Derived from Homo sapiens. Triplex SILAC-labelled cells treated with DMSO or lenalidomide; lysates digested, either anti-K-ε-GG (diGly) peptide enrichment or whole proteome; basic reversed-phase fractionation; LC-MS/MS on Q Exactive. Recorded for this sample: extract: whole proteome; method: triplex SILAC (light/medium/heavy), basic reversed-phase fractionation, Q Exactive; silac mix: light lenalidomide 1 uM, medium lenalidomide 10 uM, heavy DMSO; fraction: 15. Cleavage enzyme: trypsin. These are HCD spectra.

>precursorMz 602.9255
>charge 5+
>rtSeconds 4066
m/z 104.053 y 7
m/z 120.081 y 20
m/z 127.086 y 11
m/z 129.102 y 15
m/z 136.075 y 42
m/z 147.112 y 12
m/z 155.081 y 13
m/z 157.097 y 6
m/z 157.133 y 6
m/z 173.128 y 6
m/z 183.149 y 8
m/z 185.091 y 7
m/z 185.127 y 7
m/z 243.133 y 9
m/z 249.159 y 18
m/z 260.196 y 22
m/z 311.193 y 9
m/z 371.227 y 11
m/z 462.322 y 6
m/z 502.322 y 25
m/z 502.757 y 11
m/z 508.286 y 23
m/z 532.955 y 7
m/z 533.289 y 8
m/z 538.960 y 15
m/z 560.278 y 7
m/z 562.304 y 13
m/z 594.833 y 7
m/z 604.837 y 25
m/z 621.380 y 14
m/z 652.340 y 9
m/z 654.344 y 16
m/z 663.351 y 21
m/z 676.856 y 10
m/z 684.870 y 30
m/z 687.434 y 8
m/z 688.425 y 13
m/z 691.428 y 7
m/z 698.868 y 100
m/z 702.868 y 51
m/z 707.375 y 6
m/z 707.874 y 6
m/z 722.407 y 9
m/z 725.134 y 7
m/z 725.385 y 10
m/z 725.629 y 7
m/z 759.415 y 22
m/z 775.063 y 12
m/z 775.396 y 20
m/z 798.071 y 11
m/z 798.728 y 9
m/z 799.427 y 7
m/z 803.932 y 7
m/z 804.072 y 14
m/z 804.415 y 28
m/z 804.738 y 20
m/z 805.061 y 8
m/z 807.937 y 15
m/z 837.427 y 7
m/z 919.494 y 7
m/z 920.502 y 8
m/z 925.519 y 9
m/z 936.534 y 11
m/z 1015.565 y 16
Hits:
1. LALWDRRPDTTAPLTDRQTDSVLELK (99%)
Modified residues: none; Precursor mass error: +0.9 ppm; Explained intensity: 48%; Cleavages seen: 13 of 25; Protein: Conserved oligomeric Golgi complex subunit 3 (COG3, Q96JB2); Residues: 22-47; Protein's organism: Homo sapiens; Order not shown by the fragments: L1-A2, L3-D9, R17-D20, L23-E24
Matched peaks:
129.102	y1-H2O
147.112	y1
157.133	a2
185.127	b2
243.133	LE internal
260.196	y2
371.227	y3-H2O
502.322	y4
538.960	y14 3+
562.304	b9 2+
594.833	y10 2+
652.340	y11 2+
654.344	b11-H2O 2+
663.351	b11 2+
688.425	y6
698.868	b12 2+
702.868	y12 2+
759.415	y13 2+
775.063	b20 3+
775.396	b20 3+ isotope
799.427	y14-NH3 2+
803.932	b14 2+
804.072	b21 3+
807.937	y14 2+